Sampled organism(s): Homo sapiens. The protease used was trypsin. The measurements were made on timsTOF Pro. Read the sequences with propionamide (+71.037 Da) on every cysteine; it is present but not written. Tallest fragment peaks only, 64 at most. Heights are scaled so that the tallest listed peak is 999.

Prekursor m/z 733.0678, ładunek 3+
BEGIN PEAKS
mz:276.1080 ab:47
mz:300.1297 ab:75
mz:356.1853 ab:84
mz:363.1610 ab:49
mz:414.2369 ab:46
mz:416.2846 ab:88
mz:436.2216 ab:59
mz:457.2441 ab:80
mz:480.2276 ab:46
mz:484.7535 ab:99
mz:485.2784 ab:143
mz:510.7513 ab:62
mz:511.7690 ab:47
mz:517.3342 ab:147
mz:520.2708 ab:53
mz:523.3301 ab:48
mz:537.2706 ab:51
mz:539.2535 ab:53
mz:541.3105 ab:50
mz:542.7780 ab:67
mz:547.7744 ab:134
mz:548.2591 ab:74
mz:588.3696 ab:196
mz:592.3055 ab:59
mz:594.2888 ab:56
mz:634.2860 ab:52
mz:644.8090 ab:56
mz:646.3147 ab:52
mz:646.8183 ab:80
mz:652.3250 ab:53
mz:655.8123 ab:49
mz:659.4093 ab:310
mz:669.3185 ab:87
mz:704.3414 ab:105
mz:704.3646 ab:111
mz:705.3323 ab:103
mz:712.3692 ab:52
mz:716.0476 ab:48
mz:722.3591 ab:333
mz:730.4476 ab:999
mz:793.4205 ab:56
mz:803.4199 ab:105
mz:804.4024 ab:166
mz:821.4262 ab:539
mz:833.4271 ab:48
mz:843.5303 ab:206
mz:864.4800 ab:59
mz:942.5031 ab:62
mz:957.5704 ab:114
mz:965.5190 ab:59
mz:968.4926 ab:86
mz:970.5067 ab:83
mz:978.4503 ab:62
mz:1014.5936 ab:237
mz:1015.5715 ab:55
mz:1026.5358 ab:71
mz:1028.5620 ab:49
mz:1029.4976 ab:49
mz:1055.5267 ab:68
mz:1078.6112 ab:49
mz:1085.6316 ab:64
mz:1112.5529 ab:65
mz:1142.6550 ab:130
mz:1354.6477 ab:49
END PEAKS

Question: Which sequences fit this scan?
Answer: QASHLGGAVFSGAGNIAAATGLVK (prob. 99%)

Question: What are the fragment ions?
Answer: y_4+ 416.2846 | y_5+ 517.3342 | y_6+ 588.3696 | y_7+ 659.4093 | y_8+ 730.4476 | y_9+ 843.5303 | y_10+ 957.5704 | y_11+ 1014.5936 | y_12+ 1085.6316 | y_13+ 1142.6550 | b_5+ 537.2706 | b_8+ 722.3591 | b_9+ 821.4262 | b_10+ 968.4926 | b_10++ 484.7535 | b_11+ 1055.5267 | b_12+ 1112.5529 | b_15+ 1354.6477 | y_23-NH3++ 1026.5358 | b_7-NH3+ 634.2860 | b_8-H2O+ 704.3414 | b_8-NH3+ 705.3323 | b_9-H2O+ 803.4199 | b_9-NH3+ 804.4024 | b_12-H2O++ 547.7744 | b_12-NH3++ 548.2591 | b_15-NH3++ 669.3185 | int. GAGN 300.1297

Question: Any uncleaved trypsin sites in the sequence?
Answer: It has none.

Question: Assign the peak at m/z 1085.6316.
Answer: Ion y_12+ is the peak at m/z 1085.6316: the last 12 residues (AGNIAAATGLVK), charge 1+.